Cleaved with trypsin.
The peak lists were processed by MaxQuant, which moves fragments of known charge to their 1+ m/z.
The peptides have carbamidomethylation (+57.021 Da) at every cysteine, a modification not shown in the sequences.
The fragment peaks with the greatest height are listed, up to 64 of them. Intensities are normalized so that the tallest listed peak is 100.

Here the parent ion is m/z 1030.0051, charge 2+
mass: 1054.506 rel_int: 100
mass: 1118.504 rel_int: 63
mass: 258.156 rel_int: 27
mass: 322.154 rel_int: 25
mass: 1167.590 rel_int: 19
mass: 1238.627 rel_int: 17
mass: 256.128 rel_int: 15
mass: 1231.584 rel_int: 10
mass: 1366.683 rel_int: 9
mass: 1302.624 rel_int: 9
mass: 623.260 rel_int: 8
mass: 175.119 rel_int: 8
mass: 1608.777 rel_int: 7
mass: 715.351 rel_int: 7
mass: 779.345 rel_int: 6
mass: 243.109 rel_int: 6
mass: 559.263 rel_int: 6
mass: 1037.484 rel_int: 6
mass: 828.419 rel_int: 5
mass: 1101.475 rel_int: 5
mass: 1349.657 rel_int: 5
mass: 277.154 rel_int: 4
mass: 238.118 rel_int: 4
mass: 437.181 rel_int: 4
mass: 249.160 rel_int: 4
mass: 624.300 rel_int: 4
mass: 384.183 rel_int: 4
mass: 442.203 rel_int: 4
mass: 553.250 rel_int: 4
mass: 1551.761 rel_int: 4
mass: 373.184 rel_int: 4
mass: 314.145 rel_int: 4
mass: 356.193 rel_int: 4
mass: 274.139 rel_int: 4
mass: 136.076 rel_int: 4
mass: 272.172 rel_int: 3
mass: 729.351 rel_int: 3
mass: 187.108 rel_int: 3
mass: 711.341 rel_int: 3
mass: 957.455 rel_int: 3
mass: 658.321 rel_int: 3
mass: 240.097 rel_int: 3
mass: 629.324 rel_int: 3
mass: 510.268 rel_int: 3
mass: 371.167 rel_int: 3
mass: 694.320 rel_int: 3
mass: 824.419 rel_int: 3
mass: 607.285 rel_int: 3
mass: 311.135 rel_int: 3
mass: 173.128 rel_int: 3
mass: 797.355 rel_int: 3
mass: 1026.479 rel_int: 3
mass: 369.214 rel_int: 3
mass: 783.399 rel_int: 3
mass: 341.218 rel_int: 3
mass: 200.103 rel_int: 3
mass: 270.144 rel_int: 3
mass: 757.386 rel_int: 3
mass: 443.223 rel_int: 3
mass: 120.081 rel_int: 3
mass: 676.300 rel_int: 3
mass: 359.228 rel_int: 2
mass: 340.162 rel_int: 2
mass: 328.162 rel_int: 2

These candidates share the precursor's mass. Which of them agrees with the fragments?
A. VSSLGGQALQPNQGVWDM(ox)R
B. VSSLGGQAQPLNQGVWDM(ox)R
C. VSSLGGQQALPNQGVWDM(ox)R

Result: C, VSSLGGQQALPNQGVWDM(ox)R. Matched fragment ions of the b and y series: 9 for A, 10 for B and 13 for C.

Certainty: 0.99
Assignments: 175.119 is y1, 187.108 is b2, 243.109 is int GGQ, 256.128 is b3-H2O, 258.156 is y2-CH4SO, 274.139 is b3, 314.145 is int GQQ, 322.154 is y2, 328.162 is int QQA, 340.162 is int PNQ, 356.193 is int LGGQ, 369.214 is b4-H2O, 371.167 is int GGQQ, 373.184 is y3-CH4SO, 437.181 is y3, 559.263 is y4-CH4SO, 623.260 is y4, 629.324 is b7, 715.351 is y6-CH4SO, 757.386 is b8, 779.345 is y6, 828.419 is b9, 957.455 is y8-CH4SO, 1054.506 is y9-CH4SO, 1101.475 is y9-NH3, 1118.504 is y9, 1167.590 is y10-CH4SO, 1231.584 is y10, 1238.627 is y11-CH4SO, 1302.624 is y11, 1366.683 is y12-CH4SO, 1551.761 is y14-CH4SO, 1608.777 is y15-CH4SO